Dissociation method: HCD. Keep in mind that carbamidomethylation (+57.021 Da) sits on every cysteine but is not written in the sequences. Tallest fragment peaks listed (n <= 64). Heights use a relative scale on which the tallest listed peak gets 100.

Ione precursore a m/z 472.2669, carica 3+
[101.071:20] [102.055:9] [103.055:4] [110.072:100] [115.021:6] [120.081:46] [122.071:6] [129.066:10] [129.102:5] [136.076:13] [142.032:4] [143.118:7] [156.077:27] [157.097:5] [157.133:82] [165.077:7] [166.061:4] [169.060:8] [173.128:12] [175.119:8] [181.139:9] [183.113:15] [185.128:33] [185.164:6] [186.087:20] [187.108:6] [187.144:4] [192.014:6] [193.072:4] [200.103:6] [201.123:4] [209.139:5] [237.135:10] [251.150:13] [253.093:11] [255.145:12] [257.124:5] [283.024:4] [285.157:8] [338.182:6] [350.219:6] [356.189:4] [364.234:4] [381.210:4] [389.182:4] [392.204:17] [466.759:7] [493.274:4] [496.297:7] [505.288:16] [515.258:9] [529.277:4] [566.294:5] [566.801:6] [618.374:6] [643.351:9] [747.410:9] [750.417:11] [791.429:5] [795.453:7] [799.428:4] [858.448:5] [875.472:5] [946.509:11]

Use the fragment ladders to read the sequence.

Charge 3+ and m/z 472.2669 put the neutral mass of the precursor at 1413.779 Da.

We read the y series from the C-terminus, starting from water plus a proton (19.018):
y1 156.077: +137.059 = H
y2 255.145: +99.068 = V
y3 392.204: +137.059 = H
y4 505.288: +113.084 = L/I
y5 618.374: +113.086 = L/I
y6 747.410: +129.036 = E
y7 875.472: +128.062 = Q
y8 946.509: +71.037 = A
Interval from the last y ion to the full peptide (MH+): 468.28 = an open gap

The steps fix <468.28>AQELLHVH, where a mass stands for residues that they leave open. Leu and Ile weigh the same, so both are written L.

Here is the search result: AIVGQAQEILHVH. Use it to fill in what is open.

- AIVGQ: calculated 468.270, observed 468.28
Calculated mass 1413.773 Da; observed 1413.779 Da.

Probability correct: 0.99
Explained peaks:
* 156.077 = y1
* 255.145 = y2
* 392.204 = y3
* 505.288 = y4
* 618.374 = y5
* 747.410 = y6
* 875.472 = y7
* 946.509 = y8
* 566.294 = y10++
* 185.128 = b2
* 237.135 = y2-H2O
* 858.448 = y7-NH3
* 529.277 = y9-NH3++
* 157.133 = a2
* 129.102 = internal VG-CO
* 157.097 = internal VG
* 186.087 = internal GQ
* 200.103 = internal QA
* 251.150 = internal LH
* 257.124 = internal GQA
* 285.157 = internal VGQ
* 350.219 = internal LHV
* 364.234 = internal ILH
* 493.274 = internal EILH
* 101.071 = immonium Q
* 102.055 = immonium E
* 110.072 = immonium H